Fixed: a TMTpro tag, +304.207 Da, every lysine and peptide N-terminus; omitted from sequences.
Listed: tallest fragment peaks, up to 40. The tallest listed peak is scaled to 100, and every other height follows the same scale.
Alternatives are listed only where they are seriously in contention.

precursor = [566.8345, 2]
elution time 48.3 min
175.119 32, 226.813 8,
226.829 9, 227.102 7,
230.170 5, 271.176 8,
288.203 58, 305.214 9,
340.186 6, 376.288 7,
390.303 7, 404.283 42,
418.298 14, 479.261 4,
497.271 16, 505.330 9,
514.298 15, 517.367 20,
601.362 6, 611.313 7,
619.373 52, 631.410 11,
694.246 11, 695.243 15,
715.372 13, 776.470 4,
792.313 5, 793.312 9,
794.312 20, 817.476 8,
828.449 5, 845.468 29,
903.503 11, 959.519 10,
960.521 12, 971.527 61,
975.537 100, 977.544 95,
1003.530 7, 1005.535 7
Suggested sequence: LSNPELR 0.95
Chemical formula: C43[13C]7H86N12[15N]2O15; Share of listed intensity explained: 38%; Cleavages seen: 5 of 6; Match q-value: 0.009; Order taken from the database: P4-E5
Matched peaks:
* 175.119 = y1
* 271.176 = y2-NH3
* 288.203 = y2
* 305.214 = tag ion
* 340.186 = int. PEL
* 390.303 = a1
* 418.298 = b1
* 497.271 = y4-NH3
* 505.330 = b2
* 514.298 = y4
* 601.362 = b3-H2O
* 611.313 = y5-NH3
* 619.373 = b3
* 715.372 = y6
* 817.476 = a5
* 828.449 = b5-NH3
* 845.468 = b5

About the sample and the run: The proteins were cleaved with trypsin. Note that the instrument was Orbitrap Fusion Lumos.